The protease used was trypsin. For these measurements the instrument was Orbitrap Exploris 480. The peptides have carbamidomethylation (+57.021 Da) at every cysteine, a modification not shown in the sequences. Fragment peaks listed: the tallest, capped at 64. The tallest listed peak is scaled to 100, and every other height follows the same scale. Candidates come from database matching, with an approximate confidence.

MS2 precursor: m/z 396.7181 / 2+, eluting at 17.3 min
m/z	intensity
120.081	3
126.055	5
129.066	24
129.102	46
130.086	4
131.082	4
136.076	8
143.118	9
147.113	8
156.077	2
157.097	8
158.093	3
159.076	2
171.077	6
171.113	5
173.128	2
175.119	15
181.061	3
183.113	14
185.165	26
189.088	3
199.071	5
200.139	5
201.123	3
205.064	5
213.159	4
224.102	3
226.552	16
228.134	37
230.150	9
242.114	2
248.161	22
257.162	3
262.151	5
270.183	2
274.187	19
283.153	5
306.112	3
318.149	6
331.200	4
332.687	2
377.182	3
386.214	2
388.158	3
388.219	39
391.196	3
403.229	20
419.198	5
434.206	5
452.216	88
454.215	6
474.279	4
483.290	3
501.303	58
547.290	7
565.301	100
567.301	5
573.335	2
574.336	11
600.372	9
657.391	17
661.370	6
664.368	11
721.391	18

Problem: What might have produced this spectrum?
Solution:
1. AGVIGM(ox)TK	99%

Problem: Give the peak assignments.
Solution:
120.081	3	none
126.055	5	none
129.066	24	b2
129.102	46	y1-H2O
130.086	4	y1-NH3
131.082	4	none
136.076	8	none
143.118	9	internal IG-CO
147.113	8	y1
156.077	2	none
157.097	8	internal GV
158.093	3	none
159.076	2	none
171.077	6	none
171.113	5	internal IG
173.128	2	none
175.119	15	none
181.061	3	none
183.113	14	none
185.165	26	internal VI-CO
189.088	3	none
199.071	5	none
200.139	5	a3
201.123	3	none
205.064	5	internal GM(ox)
213.159	4	internal VI
224.102	3	none
226.552	16	none
228.134	37	b3
230.150	9	y2-H2O
242.114	2	none
248.161	22	y2
257.162	3	none
262.151	5	none
270.183	2	internal GVI
274.187	19	none
283.153	5	y5²⁺
306.112	3	internal GM(ox)T
318.149	6	internal IGM(ox)
331.200	4	y3-CH4SO
332.687	2	y6²⁺
377.182	3	y3-H2O
386.214	2	none
388.158	3	none
388.219	39	y4-CH4SO
391.196	3	none
403.229	20	none
419.198	5	internal IGM(ox)T
434.206	5	y4-H2O
452.216	88	y4
454.215	6	none
474.279	4	none
483.290	3	none
501.303	58	y5-CH4SO
547.290	7	y5-H2O
565.301	100	y5
567.301	5	none
573.335	2	none
574.336	11	none
600.372	9	y6-CH4SO
657.391	17	y7-CH4SO
661.370	6	none
664.368	11	y6
721.391	18	y7

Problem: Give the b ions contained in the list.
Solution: b2 and b3.

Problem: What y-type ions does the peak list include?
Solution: y1, y2, y4, y5, y6 and y7.